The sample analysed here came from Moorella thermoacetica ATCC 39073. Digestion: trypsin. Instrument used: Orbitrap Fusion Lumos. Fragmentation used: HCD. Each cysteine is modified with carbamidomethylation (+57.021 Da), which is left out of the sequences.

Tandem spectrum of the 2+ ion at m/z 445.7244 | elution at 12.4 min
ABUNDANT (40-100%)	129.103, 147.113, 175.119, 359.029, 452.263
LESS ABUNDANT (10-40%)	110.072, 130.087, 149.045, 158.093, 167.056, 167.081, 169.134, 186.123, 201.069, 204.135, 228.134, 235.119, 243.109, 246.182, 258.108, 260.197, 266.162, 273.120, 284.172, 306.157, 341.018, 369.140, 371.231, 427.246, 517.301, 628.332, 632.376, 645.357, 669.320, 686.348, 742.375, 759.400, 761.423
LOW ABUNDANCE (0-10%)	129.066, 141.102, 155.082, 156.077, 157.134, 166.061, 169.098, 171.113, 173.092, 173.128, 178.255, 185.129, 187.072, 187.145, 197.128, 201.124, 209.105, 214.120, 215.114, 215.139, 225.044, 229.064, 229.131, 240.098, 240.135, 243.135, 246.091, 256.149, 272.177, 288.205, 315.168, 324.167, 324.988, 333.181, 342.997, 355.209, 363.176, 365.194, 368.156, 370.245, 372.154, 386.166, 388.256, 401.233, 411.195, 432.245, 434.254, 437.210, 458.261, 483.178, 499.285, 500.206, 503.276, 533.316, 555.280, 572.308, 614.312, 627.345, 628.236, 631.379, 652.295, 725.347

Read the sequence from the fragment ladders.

The precursor is at m/z 445.7244, its charge is 2+, and its neutral mass is 889.434 Da.

We read the y series from the C-terminus, starting from water plus a proton (19.018):
y1 147.113: +128.095 = K
y2 260.197: +113.084 = L/I
y3 388.256: +128.059 = Q
y4 517.301: +129.045 = E
y5 645.357: +128.056 = Q
y6 759.400: +114.043 = N
Whole peptide (MH+) minus the last y ion: 131.04 = M

The peptide assignment is MNQEQLK, for which the calculated mass is 889.433 Da. Note that the steps do not separate L from I.

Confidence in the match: 99%
Peak labels: 129.103 y1-H2O; 130.087 y1-NH3; 147.113 y1; 229.064 b2-NH3; 246.091 b2; 260.197 y2; 368.156 internal QEQ-H2O; 370.245 y3-H2O; 371.231 y3-NH3; 372.154 internal NQE; 386.166 internal QEQ; 388.256 y3; 437.210 parent-NH3^2+; 499.285 y4-H2O; 517.301 y4; 627.345 y5-H2O; 628.332 y5-NH3; 645.357 y5; 742.375 y6-NH3; 759.400 y6
Likely interfering peptide: KDTLNNPVPAHK, 3+, precursor 445.25. Ions: 284.172 y2; 355.209 y3; 452.263 y4; 458.261 b4; 572.308 b5; 686.348 b6